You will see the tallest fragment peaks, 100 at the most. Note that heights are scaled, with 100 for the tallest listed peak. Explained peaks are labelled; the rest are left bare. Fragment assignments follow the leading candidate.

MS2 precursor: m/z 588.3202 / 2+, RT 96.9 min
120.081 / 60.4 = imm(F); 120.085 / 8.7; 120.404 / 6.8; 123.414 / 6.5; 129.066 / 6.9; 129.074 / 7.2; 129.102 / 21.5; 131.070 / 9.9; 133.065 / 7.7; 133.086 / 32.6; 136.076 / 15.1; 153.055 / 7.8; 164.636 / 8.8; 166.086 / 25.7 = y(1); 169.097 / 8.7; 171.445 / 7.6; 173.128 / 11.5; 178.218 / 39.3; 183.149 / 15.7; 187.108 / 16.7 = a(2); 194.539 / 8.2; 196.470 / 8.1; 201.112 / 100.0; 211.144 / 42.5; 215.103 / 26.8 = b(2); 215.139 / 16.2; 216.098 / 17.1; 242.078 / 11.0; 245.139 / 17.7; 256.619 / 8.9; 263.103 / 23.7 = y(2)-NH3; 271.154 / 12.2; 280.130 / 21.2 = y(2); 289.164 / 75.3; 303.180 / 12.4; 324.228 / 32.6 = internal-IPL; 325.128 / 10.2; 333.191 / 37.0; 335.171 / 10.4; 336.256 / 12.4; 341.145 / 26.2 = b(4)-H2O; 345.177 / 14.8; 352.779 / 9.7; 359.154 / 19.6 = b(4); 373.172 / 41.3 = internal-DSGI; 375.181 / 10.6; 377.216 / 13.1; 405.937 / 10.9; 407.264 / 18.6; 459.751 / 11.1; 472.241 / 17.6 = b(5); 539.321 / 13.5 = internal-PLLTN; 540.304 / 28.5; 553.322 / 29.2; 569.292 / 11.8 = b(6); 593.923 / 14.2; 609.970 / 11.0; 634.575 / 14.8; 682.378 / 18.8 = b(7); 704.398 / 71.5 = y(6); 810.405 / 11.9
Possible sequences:
#1 VDSGIPLLTNF 99%
Modifications: none
Formula: C54H86N12O17
Theoretical neutral mass: 1174.6234 Da
Precursor mass error: +2.1 ppm
Share of listed intensity explained: 34%
Bonds covered: 7 of 10
Species: Homo sapiens
Neutral mass: 1174.626 Da
Order not fixed by the main ion series: V1-D2, S3-G4, L8-T9

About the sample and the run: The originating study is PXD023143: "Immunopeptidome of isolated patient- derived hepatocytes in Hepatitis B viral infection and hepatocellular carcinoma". Sample organism: Homo sapiens. The sample: extract: HLA-I bound peptides (immunoprecipitation). Digestion enzyme: none used. The spectra come from Orbitrap Fusion Lumos, and fragmentation was by HCD.